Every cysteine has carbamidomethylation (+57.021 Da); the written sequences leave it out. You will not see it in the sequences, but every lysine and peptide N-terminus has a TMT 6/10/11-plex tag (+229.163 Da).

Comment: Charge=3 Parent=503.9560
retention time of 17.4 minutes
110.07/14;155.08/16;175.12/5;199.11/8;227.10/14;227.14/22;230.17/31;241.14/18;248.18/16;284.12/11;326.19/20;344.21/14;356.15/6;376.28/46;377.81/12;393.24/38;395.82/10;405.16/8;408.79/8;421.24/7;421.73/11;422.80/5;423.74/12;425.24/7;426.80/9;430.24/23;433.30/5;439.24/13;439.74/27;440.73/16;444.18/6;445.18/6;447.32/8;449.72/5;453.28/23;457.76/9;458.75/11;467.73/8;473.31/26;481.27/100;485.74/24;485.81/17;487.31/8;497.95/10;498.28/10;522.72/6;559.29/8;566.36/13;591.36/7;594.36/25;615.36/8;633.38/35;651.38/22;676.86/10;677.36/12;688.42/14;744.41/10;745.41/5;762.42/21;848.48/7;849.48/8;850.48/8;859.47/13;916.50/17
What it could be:
1) GGHIGPEEQK | fairly confident
Formula: C60[13C]8H110N16[15N]2O20 | Calculated mass: 1508.8353 Da | Share of listed intensity explained: 59% | Bond coverage: 7 of 9 | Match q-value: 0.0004 | From protein: Ras and Rab interactor 1 (Rin1, Q921Q7) | Measured neutral mass: 1508.846 Da | Order not shown by the fragments: G1-G2, E8-Q9
Fragment matches: 481.27 [b3], 376.28 [y1], 633.38 [y3], 230.17 [cleaved tag], 594.36 [b4], 453.28 [a3], 430.24 [y5^2], 651.38 [b5], 762.42 [y4], 326.19 [b5^2], 241.14 [b3^2], 916.50 [y6], 155.08 [int(GP)], 344.21 [b2], 110.07 [imm. H], 227.10 [int(PE)], 859.47 [y5], 566.36 [a4], 439.24 [b7^2], 284.12 [int(GPE)], 421.73 [y5-NH3^2], 458.75 [y6^2], 498.28 [p-NH3^3], 497.95 [p-H2O^3], 744.41 [y4-H2O], 615.36 [y3-H2O], 199.11 [int(PE-CO)], 487.31 [y2-NH3], 421.24 [y5-H2O^2], 356.15 [int(PEE)]

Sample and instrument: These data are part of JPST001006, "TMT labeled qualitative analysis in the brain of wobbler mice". Origin (species): Mus musculus. Experimental condition: material: brain; tmt mix: wobbler and wild type; fraction: 5. Protease for the digest: trypsin. Measured on Q Exactive.